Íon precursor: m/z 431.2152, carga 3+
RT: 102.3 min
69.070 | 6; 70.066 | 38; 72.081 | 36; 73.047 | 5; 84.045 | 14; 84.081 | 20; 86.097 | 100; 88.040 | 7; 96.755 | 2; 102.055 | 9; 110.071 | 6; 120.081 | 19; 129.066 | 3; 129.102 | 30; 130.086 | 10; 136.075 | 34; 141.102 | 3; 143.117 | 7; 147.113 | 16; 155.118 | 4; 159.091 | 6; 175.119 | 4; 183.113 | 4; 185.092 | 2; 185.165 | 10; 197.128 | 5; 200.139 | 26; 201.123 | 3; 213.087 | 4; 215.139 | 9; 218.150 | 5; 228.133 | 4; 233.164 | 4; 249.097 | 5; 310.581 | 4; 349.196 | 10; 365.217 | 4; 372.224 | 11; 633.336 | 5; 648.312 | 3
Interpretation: EGIEHYPTFAK
Probability: 90%
Elemental formula: C60H86N14O18 | Precursor mass error: -0.5 ppm | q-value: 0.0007 | Measured neutral mass: 1290.624 Da | Order not shown by the fragments: E1-T8
Fragment ions:
86.10  Imm-L/I
70.07  Imm-P
136.08  Imm-Y
129.10  y1-18
200.14  y2-18
84.08  Imm-K-17
120.08  Imm-F
147.11  y1
84.05  Imm-E-18
130.09  y1-17
102.06  a1
110.07  Imm-H
218.15  y2
365.22  y3
183.11  y3^2
201.12  y2-17

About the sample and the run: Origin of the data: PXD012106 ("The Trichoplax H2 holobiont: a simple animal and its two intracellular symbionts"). Taxonomy: Trichoplax sp. H2. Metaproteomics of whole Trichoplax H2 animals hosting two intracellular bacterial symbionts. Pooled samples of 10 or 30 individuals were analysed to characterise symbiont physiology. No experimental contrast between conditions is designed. Sample details: material: whole animals. Cleaved with trypsin. Setup: Q Exactive, HCD.